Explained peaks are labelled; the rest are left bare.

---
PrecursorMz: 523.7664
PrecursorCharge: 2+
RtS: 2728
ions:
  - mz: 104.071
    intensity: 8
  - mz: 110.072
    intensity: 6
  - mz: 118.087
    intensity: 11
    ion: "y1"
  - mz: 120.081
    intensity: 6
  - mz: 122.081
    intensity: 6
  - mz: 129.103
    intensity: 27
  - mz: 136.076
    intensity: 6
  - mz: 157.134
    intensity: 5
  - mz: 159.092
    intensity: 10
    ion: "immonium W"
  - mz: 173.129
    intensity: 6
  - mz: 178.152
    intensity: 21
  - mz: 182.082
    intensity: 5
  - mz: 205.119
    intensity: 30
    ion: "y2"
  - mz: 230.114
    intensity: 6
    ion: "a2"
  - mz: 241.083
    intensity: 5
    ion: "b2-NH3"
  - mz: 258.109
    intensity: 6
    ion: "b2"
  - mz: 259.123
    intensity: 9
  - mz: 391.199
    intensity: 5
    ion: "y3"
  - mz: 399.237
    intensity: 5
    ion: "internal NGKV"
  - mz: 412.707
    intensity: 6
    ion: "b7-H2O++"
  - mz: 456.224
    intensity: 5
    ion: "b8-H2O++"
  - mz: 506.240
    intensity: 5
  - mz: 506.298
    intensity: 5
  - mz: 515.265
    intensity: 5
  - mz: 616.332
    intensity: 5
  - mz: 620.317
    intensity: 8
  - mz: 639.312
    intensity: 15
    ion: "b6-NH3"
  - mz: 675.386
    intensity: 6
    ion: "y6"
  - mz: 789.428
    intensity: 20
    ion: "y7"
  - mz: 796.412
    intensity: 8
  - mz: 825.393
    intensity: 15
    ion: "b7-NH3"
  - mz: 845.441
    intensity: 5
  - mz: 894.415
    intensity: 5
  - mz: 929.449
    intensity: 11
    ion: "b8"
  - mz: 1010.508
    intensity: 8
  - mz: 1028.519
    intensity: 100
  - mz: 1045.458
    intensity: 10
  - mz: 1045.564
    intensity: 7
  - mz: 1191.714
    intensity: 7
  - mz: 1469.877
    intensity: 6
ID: QENGKVWSV
Posterior probability: 0.99
Mods: none | Molecular formula: C46H71N13O15 | Precursor error: -1.0 ppm | Matched intensity: 35% | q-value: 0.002 | From protein: Cell adhesion molecule 4 (CADM4, Q8NFZ8) | Position in protein: 172-180 | Protein's organism: Homo sapiens | Neutral mass: 1045.518 Da

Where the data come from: The sample derives from Homo sapiens. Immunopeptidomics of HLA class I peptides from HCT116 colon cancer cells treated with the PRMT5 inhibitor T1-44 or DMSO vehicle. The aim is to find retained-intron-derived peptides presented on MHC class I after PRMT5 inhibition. Sample details: strain: HCT116; material: colon cancer cells. No protease step here; the peptides were measured undigested. Instrument for these spectra: Orbitrap Fusion Lumos.